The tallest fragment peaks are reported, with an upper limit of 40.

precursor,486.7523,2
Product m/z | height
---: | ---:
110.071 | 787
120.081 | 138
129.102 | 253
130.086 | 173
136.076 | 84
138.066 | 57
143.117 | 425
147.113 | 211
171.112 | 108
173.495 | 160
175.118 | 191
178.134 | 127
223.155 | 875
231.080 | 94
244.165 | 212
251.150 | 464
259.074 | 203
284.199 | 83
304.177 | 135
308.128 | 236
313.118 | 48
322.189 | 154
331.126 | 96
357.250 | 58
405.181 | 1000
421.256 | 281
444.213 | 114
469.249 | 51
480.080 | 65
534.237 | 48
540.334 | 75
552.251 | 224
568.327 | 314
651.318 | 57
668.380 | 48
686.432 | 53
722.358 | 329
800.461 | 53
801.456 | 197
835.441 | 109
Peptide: HIAVFPC(cm)K
Conf.: 0.99
Runners-up: none
Mods: carboxymethylation on C7; Chemical formula: C45H69N11O11S; Theoretical neutral mass: 971.4899 Da; Matched intensity: 81%; Bond coverage: 7 of 7; Precursor neutral mass: 971.490 Da
Assigned peaks: 405.18: y3, 223.16: a2, 110.07: immonium H, 251.15: b2, 143.12: int(AV-28), 722.36: y6, 568.33: b5, 421.26: b4, 129.10: y1-18, 308.13: y2, 552.25: y4, 147.11: y1, 259.07: int(PC(cm)), 130.09: y1-17, 322.19: b3, 120.08: immonium F, 304.18: b3-18, 835.44: y7, 171.11: int(AV), 231.08: int(PC(cm)-28), 284.20: int(IAV), 540.33: a5, 651.32: y5, 534.24: y4-18

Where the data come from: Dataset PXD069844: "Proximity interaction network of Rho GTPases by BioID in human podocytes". Species sampled: Homo sapiens. Conditions of this sample: material: immortalized podocytes, streptavidin pulldown. The peptides result from digestion with trypsin. Which instrument? Orbitrap Fusion.